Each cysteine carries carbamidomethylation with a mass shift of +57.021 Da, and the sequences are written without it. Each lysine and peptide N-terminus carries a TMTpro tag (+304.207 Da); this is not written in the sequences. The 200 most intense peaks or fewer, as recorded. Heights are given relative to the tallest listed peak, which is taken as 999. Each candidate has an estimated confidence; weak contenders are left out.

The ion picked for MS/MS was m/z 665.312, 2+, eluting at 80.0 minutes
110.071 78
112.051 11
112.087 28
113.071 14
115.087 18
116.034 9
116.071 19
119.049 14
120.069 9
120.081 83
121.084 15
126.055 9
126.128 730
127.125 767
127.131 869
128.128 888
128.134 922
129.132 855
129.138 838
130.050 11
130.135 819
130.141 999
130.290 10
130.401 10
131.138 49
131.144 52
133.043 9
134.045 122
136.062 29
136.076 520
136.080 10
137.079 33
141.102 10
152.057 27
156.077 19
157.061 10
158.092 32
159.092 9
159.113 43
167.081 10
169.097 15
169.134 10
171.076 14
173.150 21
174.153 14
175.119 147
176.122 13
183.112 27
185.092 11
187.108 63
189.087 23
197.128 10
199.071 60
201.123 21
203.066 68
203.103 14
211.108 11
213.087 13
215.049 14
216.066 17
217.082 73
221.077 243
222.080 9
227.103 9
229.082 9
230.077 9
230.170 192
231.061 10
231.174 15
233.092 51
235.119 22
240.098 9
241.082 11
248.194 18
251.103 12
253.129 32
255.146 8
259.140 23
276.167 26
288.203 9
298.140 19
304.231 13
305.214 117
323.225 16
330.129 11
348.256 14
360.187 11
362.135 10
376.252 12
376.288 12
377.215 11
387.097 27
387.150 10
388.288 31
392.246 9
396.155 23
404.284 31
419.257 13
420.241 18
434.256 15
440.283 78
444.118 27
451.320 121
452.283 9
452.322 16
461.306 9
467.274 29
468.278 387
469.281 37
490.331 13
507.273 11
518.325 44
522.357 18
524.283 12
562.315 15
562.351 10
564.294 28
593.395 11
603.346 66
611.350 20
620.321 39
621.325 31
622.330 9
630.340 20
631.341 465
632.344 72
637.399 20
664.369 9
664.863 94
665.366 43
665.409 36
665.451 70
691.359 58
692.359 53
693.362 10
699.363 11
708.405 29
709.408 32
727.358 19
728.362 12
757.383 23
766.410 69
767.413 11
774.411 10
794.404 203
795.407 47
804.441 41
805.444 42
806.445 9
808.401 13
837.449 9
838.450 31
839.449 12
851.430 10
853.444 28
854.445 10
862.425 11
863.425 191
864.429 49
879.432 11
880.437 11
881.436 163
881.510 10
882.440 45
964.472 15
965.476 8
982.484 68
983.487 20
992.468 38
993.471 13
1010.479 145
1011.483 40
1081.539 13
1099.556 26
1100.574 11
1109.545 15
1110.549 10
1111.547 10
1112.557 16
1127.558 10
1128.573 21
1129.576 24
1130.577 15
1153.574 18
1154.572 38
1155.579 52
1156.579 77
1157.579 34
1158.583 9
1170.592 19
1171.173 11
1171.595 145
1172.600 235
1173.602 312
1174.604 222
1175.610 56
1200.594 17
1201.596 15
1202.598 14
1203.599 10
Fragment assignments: y(2) +SD = 221.08, b(1) +Y = 468.28, b(2) +Y = 631.34, b(3) +Y = 794.40, b(4) +S = 881.44, b(5) +E = 1010.48, b(6) +V = 1109.55, y(1)-H2O = 116.03, y(2)-H2O = 203.07, b(4)-H2O = 863.43, b(5)-H2O = 992.47, a(1) = 440.28, a(2) = 603.35, a(3) = 766.41, a(4) = 853.44, a(5) = 982.48, internal-VS-CO = 159.11, internal-VS-H2O = 169.10, internal-VS = 187.11, internal-SE-CO = 189.09, internal-SE-H2O = 199.07, internal-SE = 217.08, internal-YS-H2O = 233.09, internal-YS = 251.10, imm Y = 136.08, tag ion = 305.21, tag reporter = 126.13, tag reporter = 127.13, tag reporter = 127.13, tag reporter = 128.13, tag reporter = 128.13, tag reporter = 129.13, tag reporter = 129.14, tag reporter = 130.14, tag reporter = 130.14, tag reporter = 131.14, tag reporter = 131.14, imm Y isotope = 137.08, y(2) isotope = 222.08, b(1) isotope = 469.28, b(2) isotope = 632.34, a(3) isotope = 767.41, b(3) isotope = 795.41, a(4) isotope = 854.45, b(4)-H2O isotope = 864.43, b(4) isotope = 882.44, a(5) isotope = 983.49, b(5)-H2O isotope = 993.47, b(5) isotope = 1011.48, b(6) isotope = 1110.55, b(6) 2nd isotope = 1111.55
Ranking: {"YYYSEVSD": 0.98}
Modified residues: only the fixed ones
Elemental formula: C55[13C]7H85N9[15N]2O21
Theoretical neutral mass: 1328.6097 Da
Explained intensity: 72%
Backbone bonds with an ion: 6 of 7
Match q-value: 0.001
Organism: Homo sapiens
Stretches of unproven order: S7-D8
Likely co-fragmented peptide: GEEALFTTR, 2+, precursor 664.36. Ions: y(1) = 175.12, y(2) = 276.17, y(3) = 377.22, y(4) = 524.28, b(3) = 620.32, b(4) = 691.36, y(6) = 708.41, b(5) = 804.44, y(7) = 837.45

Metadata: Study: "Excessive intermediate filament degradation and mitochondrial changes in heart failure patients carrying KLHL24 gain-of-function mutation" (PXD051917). Species sampled: Homo sapiens. Proteolysis was carried out with trypsin. Mass spectrometer: Orbitrap Exploris 480. Fragmentation method: HCD.